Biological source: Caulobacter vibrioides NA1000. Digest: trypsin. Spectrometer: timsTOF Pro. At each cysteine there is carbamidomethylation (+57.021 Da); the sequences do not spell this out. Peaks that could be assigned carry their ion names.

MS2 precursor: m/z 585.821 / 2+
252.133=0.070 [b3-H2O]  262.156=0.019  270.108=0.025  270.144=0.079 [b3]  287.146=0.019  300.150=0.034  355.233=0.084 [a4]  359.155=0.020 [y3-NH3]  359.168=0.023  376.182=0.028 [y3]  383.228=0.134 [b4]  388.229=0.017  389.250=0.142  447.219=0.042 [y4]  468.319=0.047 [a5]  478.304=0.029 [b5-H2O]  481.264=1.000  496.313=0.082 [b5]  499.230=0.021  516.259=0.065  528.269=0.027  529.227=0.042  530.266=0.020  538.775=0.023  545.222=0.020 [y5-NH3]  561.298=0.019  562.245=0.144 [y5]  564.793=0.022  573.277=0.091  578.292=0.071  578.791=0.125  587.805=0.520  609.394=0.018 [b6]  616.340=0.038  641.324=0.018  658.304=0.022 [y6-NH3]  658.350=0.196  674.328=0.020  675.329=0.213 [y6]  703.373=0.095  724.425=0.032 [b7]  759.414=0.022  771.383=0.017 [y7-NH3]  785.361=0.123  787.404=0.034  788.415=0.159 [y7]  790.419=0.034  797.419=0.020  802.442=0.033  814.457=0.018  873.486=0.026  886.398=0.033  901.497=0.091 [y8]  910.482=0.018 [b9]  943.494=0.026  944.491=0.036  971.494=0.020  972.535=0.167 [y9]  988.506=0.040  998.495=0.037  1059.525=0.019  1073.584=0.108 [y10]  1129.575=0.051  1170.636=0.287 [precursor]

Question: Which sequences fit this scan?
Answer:
* PTALLLDADNK, probability 0.99

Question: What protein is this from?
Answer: Thiol-disulfide isomerase and thioredoxin (CCNA_00220, A0A0H3C425), residues 115 to 125.

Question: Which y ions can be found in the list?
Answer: y3, y4, y5, y6, y7, y8, y9 and y10.

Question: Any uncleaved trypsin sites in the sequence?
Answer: The peptide contains none.